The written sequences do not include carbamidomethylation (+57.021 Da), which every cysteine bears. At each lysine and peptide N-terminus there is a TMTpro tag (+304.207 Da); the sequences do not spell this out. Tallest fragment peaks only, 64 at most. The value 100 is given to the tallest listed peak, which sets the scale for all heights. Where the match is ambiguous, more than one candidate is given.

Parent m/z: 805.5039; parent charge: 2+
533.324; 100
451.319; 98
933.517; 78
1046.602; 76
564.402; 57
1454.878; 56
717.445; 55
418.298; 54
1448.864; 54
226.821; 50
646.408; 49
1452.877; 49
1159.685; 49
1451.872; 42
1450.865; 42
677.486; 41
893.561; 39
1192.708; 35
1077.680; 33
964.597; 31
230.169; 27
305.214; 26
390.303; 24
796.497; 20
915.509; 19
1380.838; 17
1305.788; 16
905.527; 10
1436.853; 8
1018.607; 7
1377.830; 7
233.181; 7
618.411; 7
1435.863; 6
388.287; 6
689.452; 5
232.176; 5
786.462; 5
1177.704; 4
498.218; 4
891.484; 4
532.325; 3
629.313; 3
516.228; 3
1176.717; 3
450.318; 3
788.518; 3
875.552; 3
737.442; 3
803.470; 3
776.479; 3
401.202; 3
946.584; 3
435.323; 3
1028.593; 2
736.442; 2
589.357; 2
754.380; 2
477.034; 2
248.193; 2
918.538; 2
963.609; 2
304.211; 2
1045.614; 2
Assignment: IDLASEIIK (very strong, 99%)
Molecular formula: C61[13C]14H130N12[15N]4O21
Intensity explained: 67%
Bond coverage: 7 of 8
Source protein: 4-hydroxy-tetrahydrodipicolinate synthase (dapA, Q6MRM9)
Organism: Bdellovibrio bacteriovorus
Order taken from the database: S5-E6
Ions assigned: cleaved tag 305.214; a1 390.303; int(LASE) 401.202; b1 418.298; y1 451.319; b2 533.324; y2 564.402; a3 618.411; b3 646.408; y3 677.486; a4 689.452; b4 717.445; b5-H2O 786.462; y4-H2O 788.518; parent-H2O++ 796.497; y5-H2O 875.552; y5 893.561; a6 905.527; b6-H2O 915.509; b6 933.517; y6-H2O 946.584; y6 964.597; a7 1018.607; b7-H2O 1028.593; b7 1046.602; y7 1077.680; b8 1159.685; y8 1192.708

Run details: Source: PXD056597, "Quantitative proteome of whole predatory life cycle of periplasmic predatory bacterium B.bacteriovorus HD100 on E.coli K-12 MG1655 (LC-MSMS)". Species: Bdellovibrio bacteriovorus HD100. Sample conditions: strain: HD100 and K-12 MG1655; material: cell pellet; genotype: wild type; medium: Ca/HEPES buffer. Protein digestion was performed with trypsin. What were the spectra measured on? Orbitrap Fusion Lumos.